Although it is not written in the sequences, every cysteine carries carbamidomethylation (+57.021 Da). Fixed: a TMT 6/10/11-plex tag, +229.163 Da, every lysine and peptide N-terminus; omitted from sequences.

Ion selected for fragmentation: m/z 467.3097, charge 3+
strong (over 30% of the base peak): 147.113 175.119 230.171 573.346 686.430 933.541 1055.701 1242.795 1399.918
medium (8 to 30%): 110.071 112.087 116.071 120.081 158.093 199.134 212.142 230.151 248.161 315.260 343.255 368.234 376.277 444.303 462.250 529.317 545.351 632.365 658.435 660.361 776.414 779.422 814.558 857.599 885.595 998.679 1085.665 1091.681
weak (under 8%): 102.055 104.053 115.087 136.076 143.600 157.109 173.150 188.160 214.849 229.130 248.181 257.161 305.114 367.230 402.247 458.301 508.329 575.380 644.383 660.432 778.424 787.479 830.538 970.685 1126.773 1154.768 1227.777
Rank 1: IKNAIGVAR (0.99)
PTMs: only the fixed ones | Precursor mass error: -0.3 ppm | Bond coverage: 7 of 8 | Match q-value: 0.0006 | Protein: N(4)-(beta-N-acetylglucosaminyl)-L-asparaginase (AGA, P20933) | Location: 108-116 | Taxon: Homo sapiens | Residues the ladder does not order: K2-N3
What each peak is: 112.087 -> imm(R-NH3) | 157.109 -> y1-H2O | 158.093 -> y1-NH3 | 175.119 -> y1 | 229.130 -> y2-NH3 | 230.171 -> whole tag | 315.260 -> a1 | 343.255 -> b1 | 402.247 -> y4 | 814.558 -> b3 | 857.599 -> a4 | 885.595 -> b4 | 970.685 -> a5 | 998.679 -> b5 | 1055.701 -> b6 | 1126.773 -> a7 | 1154.768 -> b7 | 1399.918 -> precursor

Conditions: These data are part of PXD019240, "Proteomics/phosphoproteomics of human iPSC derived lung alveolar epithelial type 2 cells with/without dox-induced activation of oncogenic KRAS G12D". The origin of the sample is Homo sapiens. Conditions of this sample: strain: iPSC line with NKX2-1 GFP and SFTPC tdTomato reporters; material: iPSC-derived alveolar epithelial type 2 cells; genotype: doxycycline-inducible KRAS G12D in AAVS1; extract: whole proteome; tmt mix: doxycycline vs vehicle. Enzymatic digestion was performed using trypsin. Tandem mass spectra were obtained on Q Exactive HF-X. Charge deconvolution was applied to those fragments whose charge was readable.